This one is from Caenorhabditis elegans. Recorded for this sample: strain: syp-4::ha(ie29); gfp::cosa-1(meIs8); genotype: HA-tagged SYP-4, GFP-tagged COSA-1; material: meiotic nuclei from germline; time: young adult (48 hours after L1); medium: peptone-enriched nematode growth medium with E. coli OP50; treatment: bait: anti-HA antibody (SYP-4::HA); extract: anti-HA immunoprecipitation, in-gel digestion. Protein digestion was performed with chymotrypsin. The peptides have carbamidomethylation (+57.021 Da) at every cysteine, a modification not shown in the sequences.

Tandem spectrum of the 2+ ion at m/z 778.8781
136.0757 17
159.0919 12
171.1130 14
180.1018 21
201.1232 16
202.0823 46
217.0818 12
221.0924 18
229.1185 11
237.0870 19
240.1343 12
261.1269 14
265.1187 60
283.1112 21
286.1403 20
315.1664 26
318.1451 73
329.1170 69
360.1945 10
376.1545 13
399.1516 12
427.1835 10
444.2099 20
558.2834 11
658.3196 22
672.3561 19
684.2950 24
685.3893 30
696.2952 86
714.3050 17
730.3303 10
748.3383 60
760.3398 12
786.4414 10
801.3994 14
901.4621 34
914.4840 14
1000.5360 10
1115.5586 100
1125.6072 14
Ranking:
1. SNLEKLTDVDIM(ox)Y	high
Theoretical neutral mass: 1555.7440 Da; Precursor mass error: -1.5 ppm; Observed mass: 1555.742 Da; Residues the ladder does not order: S1-N2, K5-L6, M12-Y13
Fragment ions:
y(2): 329.1170
b(2): 202.0823
b(3): 315.1664
b(4): 444.2099
b(6): 685.3893
b(7): 786.4414
b(8): 901.4621
b(9): 1000.5360
b(10): 1115.5586
b(10)++: 558.2834
y(2)-CH4SO: 265.1187
b(4)-NH3: 427.1835
int DIM(ox): 376.1545
imm Y: 136.0757